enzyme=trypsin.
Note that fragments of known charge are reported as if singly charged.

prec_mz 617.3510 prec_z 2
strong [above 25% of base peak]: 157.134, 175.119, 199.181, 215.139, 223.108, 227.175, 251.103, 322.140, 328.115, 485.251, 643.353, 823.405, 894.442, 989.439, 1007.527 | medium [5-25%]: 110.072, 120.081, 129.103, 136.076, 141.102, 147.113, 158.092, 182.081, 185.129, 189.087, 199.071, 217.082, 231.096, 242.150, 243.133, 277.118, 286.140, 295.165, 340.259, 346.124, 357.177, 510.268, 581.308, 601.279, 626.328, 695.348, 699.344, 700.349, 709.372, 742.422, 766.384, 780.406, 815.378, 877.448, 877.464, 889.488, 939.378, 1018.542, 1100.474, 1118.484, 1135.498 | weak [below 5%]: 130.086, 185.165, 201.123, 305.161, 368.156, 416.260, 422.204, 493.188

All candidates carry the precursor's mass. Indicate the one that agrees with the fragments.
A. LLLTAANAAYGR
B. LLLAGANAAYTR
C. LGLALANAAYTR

B, which is LLLAGANAAYTR.

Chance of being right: 99%
Interpreted peaks: 136.076 imm Y, 158.092 y1-17, 175.119 y1, 199.181 a2, 227.175 b2, 242.150 internal-LAG, 340.259 b3, 422.204 y3-17, 510.268 y4, 581.308 y5, 695.348 y6, 766.384 y7, 823.405 y8, 894.442 y9, 1007.527 y10